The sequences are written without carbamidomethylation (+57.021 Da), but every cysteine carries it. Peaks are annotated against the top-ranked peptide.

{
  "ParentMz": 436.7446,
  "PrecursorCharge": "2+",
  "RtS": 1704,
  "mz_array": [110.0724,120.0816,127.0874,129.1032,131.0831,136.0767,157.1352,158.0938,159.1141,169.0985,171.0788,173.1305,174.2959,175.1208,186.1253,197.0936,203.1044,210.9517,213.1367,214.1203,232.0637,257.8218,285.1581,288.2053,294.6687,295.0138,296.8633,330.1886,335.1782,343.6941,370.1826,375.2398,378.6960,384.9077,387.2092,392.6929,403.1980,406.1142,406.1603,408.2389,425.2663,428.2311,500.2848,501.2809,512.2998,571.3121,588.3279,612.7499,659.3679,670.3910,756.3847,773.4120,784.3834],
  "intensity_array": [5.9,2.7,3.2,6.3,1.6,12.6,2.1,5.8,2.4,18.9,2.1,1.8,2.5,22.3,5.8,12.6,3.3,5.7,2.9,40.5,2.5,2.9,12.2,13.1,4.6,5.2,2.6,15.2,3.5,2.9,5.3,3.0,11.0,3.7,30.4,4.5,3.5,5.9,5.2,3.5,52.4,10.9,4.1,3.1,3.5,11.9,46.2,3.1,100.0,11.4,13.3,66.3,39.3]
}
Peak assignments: y1+ +R (175.1208) | y2+ +L (288.2053) | y3+ +H (425.2663) | y4+ +Y (588.3279) | y4++ (294.6687) | y5+ +A (659.3679) | y5++ (330.1886) | y6+ +N (773.4120) | y6++ (387.2092) | b2+ +VN (214.1203) | b3+ +A (285.1581) | y1-NH3+ (158.0938) | y3-NH3+ (408.2389) | y6-NH3+ (756.3847) | y6-NH3++ (378.6960) | b2-NH3+ (197.0936) | a2+ (186.1253) | prec-NH3++ (428.2311) | immonium H (110.0724) | immonium Y (136.0767)
Possible sequences:
* VNAYHLR (secure)
Mods: none | Chemical formula: C39H61N13O10 | Monoisotopic mass: 871.4664 Da | Backbone bonds with an ion: 6 of 6 | Taxon: Homo sapiens | Precursor neutral mass: 871.475 Da | Stretches of unproven order: none

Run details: The sample derives from Homo sapiens. The data were collected using HCD fragmentation.